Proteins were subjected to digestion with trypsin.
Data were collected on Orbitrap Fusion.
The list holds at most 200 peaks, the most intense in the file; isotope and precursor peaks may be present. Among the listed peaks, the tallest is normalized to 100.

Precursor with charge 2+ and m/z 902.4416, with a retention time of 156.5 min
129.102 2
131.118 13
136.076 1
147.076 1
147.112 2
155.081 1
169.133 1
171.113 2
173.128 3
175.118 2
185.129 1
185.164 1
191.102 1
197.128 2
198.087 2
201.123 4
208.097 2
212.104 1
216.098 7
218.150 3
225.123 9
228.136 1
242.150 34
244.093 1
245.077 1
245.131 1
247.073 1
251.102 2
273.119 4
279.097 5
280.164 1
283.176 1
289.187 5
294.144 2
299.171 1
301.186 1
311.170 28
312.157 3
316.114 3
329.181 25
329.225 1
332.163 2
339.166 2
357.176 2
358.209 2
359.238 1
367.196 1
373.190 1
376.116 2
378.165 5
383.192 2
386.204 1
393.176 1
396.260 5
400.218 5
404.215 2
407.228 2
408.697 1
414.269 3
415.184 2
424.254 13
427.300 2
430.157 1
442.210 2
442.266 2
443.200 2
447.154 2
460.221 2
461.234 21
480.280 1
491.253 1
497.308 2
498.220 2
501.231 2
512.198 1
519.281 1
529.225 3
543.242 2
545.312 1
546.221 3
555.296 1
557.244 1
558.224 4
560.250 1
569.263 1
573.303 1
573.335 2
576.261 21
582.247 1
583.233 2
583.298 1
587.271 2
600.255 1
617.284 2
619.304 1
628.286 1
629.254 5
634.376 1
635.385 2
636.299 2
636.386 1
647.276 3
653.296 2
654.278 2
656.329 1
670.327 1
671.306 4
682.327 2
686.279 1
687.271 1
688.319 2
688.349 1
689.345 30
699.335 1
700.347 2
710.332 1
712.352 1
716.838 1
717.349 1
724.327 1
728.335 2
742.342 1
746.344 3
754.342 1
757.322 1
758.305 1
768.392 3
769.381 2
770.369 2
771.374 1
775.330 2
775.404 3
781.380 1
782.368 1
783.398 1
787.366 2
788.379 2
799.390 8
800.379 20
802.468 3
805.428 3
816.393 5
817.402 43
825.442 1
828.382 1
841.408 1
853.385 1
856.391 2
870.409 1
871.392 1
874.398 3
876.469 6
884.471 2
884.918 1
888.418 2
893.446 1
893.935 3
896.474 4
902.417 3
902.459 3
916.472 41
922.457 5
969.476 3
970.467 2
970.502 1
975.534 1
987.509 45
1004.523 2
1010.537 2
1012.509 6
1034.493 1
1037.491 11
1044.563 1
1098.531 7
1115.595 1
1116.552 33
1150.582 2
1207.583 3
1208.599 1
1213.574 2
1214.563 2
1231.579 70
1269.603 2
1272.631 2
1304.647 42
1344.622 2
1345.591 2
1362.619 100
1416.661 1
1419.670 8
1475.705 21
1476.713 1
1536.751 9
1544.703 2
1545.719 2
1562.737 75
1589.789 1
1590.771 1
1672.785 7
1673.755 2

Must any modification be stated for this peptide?
No, none to report.

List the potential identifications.
LQSIMDEAVQLDGDAAK
Match probability: 0.99

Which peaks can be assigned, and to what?
129.102	y1-H2O+
147.112	y1+
171.113	AV internal
198.087	QS-H2O internal
201.123	y2-NH3+
216.098	QS internal
218.150	y2+
225.123	b2-NH3+
228.136	VQ internal
242.150	b2+
244.093	GDA internal
245.077	DE internal
245.131	IM internal
247.073	MD internal
289.187	y3+
299.171	AVQ internal
301.186	a3+
311.170	b3-H2O+
312.157	b3-NH3+
316.114	DEA internal
329.181	b3+
332.163	SIM internal
357.176	QLD internal
376.116	MDE internal
386.204	y4-H2O+
404.215	y4+
414.269	a4+
415.184	DEAV internal
424.254	b4-H2O+
442.266	b4+
447.154	MDEA internal
460.221	QSIM internal
461.234	y5+
545.312	a5+
555.296	b5-H2O+
573.303	b5+
576.261	y6+
670.327	b6-H2O+
671.306	b6-NH3+
689.345	y7+
799.390	y8-H2O+
800.379	y8-NH3+
817.402	y8+
870.409	b8-H2O+
871.392	b8-NH3+
888.418	b8+
893.935	precursor-NH3++
916.472	y9+
969.476	b9-H2O+
987.509	y10+
1116.552	y11+
1213.574	y12-H2O+
1214.563	y12-NH3+
1231.579	y12+
1345.591	y13-NH3+
1362.619	y13+
1475.705	y14+
1476.713	y14+ iso1
1562.737	y15+
1672.785	y16-H2O+
1673.755	y16-NH3+

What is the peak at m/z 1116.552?
The peak at m/z 1116.552 belongs to y11+, i.e. the last 11 residues (EAVQLDGDAAK), charge 1+.

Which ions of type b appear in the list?
b2, b3, b4, b5 and b8.